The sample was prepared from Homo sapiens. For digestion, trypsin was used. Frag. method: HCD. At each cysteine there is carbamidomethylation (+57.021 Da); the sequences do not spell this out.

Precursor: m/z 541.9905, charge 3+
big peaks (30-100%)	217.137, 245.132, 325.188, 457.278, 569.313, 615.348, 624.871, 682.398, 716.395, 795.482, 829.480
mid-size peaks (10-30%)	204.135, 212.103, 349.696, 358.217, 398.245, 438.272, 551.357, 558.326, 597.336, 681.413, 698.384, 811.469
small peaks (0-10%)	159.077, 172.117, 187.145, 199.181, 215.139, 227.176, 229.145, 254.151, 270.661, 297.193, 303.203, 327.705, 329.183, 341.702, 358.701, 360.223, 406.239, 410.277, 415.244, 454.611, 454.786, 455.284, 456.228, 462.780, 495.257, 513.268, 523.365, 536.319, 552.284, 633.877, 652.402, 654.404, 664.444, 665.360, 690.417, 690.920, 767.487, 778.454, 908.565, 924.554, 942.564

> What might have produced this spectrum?
* MLLPNILLTGTPGVGK (confidence 0.99)

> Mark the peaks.
159.08	internal TG
187.15	internal LT-CO
199.18	internal LL-CO
204.14	y_2
212.10	internal PN
215.14	internal LT
217.14	a_2
227.18	internal LL
229.15	y_5^2
245.13	b_2
254.15	internal PGV
270.66	y_6-H2O^2
303.20	y_3
325.19	internal LPN
349.70	y_8-H2O^2
358.22	b_3
358.70	y_8^2
360.22	y_4
406.24	y_9-H2O^2
415.24	y_9^2
438.27	internal LLPN
457.28	y_5
462.78	y_10-H2O^2
536.32	p-NH3^3
551.36	internal PNILL
552.28	b_5-NH3
558.33	y_6
569.31	b_5
597.34	y_7-H2O
615.35	y_7
624.87	y_13-H2O^2
633.88	y_13^2
652.40	internal PNILLT
654.40	a_6
681.41	y_14-H2O^2
682.40	b_6
690.42	y_14^2
690.92	y_14^2 M+1
698.38	y_8-H2O
716.40	y_8
767.49	a_7
778.45	b_7-NH3
795.48	b_7
811.47	y_9-H2O
829.48	y_9
908.57	b_8
924.55	y_10-H2O
942.56	y_10

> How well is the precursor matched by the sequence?
The m/z calculates to 541.9883, so the error is +4.1 ppm.

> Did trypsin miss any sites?
No missed cleavages.

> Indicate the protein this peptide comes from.
Adenylate kinase isoenzyme 6 (AK6, Q9Y3D8), residues 1 to 16.

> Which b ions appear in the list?
b2, b3, b5, b6, b7 and b8.